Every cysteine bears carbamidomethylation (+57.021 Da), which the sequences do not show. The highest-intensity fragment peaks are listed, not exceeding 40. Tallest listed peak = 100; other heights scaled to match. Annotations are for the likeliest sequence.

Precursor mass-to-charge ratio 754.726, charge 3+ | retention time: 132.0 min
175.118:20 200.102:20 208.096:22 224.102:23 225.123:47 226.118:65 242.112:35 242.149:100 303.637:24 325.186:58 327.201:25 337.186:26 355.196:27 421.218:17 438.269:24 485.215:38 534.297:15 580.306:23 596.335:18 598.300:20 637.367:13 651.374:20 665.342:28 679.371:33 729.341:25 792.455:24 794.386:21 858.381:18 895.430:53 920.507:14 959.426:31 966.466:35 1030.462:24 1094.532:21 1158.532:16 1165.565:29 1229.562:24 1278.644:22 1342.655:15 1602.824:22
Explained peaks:
175.12	y1 +R
485.22	y3 +YM(ox)
598.30	y4 +L
729.34	y5 +M
858.38	y6 +E
959.43	y7 +T
1030.46	y8 +A
1158.53	y9 +Q
1229.56	y10 +A
1342.66	y11 +L
242.15	b2 +LQ
596.34	b6
920.51	b9 +PQV
421.22	y3-CH4SO
534.30	y4-CH4SO
665.34	y5-CH4SO
794.39	y6-CH4SO
895.43	y7-CH4SO
966.47	y8-CH4SO
1094.53	y9-CH4SO
1165.57	y10-CH4SO
1278.64	y11-CH4SO
1602.82	y14-CH4SO
225.12	b2-NH3
224.10	int. PGS-H2O
242.11	int. PGS
325.19	int. PQV
355.20	int. PGSL
438.27	int. LPQV
580.31	int. PGSLPQ
637.37	int. PQVLAQ
Ranked matches:
1. LQPGSLPQVLAQATEMLYM(ox)R (prob. 99%)
Mods: oxidation on M19; Elemental formula: C99H164N26O30S2; Calculated monoisotopic mass: 2261.1548 Da; Matched intensity: 77%; Bonds covered: 12 of 19; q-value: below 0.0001

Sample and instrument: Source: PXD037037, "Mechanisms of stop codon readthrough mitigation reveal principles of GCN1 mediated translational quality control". Species listed for the study: Caenorhabditis elegans and Homo sapiens. The protease here was trypsin. Instrument used: Q Exactive HF. Fragmentation used: HCD.